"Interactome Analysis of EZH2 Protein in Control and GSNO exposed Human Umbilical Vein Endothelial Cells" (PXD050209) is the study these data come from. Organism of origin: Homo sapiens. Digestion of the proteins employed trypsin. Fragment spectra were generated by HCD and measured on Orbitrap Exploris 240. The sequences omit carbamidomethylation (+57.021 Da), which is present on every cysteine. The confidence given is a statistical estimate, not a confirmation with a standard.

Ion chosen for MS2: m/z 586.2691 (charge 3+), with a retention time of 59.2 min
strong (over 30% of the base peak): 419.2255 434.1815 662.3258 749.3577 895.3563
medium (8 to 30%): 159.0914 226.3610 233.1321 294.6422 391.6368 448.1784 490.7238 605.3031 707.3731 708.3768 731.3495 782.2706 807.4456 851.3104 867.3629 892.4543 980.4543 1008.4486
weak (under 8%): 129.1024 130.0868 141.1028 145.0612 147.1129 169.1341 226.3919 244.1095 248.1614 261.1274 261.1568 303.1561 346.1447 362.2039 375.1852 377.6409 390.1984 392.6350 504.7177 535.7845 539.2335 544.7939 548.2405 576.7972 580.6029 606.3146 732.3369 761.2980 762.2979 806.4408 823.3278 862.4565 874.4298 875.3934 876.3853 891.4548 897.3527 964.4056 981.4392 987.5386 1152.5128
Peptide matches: unknown